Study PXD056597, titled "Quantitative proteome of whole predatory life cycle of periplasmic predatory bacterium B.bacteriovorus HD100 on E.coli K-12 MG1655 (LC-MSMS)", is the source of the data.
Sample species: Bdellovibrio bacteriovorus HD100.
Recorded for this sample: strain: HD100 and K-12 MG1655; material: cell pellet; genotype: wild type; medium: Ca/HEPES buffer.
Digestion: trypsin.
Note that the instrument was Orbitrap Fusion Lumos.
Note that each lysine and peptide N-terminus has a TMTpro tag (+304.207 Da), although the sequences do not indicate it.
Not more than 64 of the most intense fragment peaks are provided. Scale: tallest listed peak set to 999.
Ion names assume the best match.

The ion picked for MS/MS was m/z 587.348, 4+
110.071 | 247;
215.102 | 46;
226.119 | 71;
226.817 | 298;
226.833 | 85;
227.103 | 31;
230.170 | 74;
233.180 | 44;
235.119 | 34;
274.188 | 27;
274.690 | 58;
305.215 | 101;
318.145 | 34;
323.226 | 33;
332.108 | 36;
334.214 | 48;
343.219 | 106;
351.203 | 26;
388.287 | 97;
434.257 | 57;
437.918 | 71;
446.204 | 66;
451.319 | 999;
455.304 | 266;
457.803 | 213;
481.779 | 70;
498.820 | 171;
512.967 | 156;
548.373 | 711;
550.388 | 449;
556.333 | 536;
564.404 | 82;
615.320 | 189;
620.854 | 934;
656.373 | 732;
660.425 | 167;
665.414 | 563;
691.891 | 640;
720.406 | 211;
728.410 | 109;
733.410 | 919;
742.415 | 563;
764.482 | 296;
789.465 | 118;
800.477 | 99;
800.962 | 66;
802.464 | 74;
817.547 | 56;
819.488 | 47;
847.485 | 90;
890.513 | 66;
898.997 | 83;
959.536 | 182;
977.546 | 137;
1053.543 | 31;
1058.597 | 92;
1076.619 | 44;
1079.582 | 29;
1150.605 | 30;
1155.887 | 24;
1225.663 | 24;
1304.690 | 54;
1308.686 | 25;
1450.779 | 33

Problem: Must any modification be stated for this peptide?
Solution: Negative.

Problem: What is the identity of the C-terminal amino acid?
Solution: K, that is, lysine.

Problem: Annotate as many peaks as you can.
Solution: 451.32 = y1+ +K, 550.39 = y2+ +V, 665.41 = y3+ +D, 764.48 = y4+ +V, 455.30 = b3++ +TAK, 498.82 = b4++ +S, 556.33 = b5++ +D, 620.85 = b6++ +E, 656.37 = b7++ +A, 691.89 = b8++ +A, 742.42 = b9++ +T, 899.00 = b12++ +VVD, 733.41 = b9-H2O++, 215.10 = internal VD, 332.11 = internal SDE, 305.22 = cleaved tag

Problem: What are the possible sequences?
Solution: {"TAKSDEAATVVDVK": "99%"}